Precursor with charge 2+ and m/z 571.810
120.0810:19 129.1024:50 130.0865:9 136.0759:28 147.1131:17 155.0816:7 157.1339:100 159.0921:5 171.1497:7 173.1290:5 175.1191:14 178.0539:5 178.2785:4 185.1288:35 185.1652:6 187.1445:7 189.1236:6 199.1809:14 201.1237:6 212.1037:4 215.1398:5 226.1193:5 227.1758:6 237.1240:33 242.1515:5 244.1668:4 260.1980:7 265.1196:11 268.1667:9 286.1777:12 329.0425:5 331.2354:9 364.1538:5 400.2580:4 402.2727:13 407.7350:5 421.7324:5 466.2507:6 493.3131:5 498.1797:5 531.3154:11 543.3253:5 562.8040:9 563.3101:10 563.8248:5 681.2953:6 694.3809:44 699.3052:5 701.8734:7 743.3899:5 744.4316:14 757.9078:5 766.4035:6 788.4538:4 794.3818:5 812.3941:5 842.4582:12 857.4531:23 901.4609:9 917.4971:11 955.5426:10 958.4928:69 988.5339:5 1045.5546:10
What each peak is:
y1 147.11
y2 260.20
y3 331.24
y4 402.27
y5 531.32
y6 694.38
y8 958.49
b2 185.13
b3 286.18
y1-H2O 129.10
y1-NH3 130.09
b3-H2O 268.17
b7-H2O 794.38
a2 157.13
prec-H2O^2+ 562.80
int IT-CO 187.14
int IT 215.14
int TY-CO 237.12
int TY 265.12
int YEA 364.15
imm(Y) 136.08
prec-H2O^2+ isotope 563.31
Peptide matches:
- AITYYEAALK (confident, 99%)
Chemical formula: C54H83N11O16
Intensity explained: 62%
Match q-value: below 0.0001
Species: Mus musculus
Measured neutral mass: 1141.605 Da

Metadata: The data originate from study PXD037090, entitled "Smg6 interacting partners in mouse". Origin (species): Mus musculus. Recorded for this sample: material: chromatoid body from testis; genotype: Smg6 germ-cell conditional knockout (Ngn3-Cre); extract: DDX4 immunoprecipitation (chromatoid body isolation). Peptides were produced with trypsin as the protease. Run on LTQ Orbitrap Elite, fragmented with HCD.